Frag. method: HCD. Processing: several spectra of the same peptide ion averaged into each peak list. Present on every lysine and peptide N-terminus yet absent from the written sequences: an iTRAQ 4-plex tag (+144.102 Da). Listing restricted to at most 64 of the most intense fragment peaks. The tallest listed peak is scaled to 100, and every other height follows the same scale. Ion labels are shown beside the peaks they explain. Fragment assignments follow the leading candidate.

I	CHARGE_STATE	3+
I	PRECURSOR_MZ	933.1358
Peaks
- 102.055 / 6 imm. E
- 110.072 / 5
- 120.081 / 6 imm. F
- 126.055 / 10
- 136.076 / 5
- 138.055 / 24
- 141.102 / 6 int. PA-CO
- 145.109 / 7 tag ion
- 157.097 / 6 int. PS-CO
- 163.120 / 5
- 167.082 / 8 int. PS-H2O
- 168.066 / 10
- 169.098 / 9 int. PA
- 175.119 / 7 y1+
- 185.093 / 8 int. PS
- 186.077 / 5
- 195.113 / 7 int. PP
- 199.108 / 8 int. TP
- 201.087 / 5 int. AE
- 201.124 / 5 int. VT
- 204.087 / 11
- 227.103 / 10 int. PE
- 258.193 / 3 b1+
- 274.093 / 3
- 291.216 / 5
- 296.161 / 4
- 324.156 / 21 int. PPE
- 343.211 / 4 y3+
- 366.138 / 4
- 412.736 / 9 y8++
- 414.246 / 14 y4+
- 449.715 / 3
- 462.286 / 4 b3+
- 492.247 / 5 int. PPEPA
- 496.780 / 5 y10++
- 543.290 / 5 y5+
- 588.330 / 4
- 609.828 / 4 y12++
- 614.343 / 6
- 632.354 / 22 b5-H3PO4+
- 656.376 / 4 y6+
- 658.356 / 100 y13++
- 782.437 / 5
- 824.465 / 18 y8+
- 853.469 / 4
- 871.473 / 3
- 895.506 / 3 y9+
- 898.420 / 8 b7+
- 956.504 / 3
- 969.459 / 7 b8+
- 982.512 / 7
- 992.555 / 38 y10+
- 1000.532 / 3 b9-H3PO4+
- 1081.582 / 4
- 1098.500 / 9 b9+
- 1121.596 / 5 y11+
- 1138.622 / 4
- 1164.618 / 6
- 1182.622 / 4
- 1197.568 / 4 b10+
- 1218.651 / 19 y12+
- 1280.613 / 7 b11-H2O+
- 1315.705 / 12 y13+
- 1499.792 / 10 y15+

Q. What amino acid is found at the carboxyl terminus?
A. That is arginine (R).

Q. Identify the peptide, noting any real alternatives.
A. LFGTS[Phospho]PAAEVTPSPPEPAPALEAPAR
Confidence in the match: 85%
Other possibilities: LFGT[Phospho]SPAAEVTPSPPEPAPALEAPAR (10%)

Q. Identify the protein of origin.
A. Rab-like protein 6 (Rabl6, Q5U3K5), residues 373 to 398.

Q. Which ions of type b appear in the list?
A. b1, b3, b7, b8, b9 and b10.

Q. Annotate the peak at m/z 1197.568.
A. m/z 1197.568 is assigned as b10+, that is, the first 10 residues (LFGTSPAAEV), charge 1+.

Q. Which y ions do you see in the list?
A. y1, y3, y4, y5, y6, y8, y9, y10, y11, y12, y13 and y15.